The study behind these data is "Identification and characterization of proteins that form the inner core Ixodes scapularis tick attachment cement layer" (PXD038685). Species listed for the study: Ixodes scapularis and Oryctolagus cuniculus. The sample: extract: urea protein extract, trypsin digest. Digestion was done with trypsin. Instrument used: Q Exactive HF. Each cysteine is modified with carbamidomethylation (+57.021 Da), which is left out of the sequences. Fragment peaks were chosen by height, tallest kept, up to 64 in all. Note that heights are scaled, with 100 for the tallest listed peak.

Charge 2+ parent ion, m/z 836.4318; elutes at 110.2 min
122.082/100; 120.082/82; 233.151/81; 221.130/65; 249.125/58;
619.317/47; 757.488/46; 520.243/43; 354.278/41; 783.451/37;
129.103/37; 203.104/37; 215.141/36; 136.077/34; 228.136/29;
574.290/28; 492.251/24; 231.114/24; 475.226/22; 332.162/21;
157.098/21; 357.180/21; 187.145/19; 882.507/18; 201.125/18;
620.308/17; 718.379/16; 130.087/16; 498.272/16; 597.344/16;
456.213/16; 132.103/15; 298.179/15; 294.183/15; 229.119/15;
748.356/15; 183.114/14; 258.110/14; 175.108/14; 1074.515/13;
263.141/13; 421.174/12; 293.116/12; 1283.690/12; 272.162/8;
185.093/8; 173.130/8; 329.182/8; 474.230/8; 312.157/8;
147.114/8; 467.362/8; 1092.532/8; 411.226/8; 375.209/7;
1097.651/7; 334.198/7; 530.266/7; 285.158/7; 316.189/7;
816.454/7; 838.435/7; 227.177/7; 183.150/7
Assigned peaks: F immonium 120.082, a2 129.103, y1 132.103, Y immonium 136.077, b2 157.098, y2-18 215.141, b3 228.136, y2 233.151, GAE internal 258.110, y3-18 316.189, a4 329.182, y3 334.198, b4 357.180, GAEY internal 421.174, a5 492.251, b5 520.243, b6 619.317, b7 718.379, b11-18 1074.515, b11 1092.532
Match: VGAEYVVESTGVFTTL
Reliability: secure
Other contenders: none
Matched intensity: 39%
Taxon: Ixodes scapularis
Order not fixed by the main ion series: V1-G2, E8-G11, V12-F13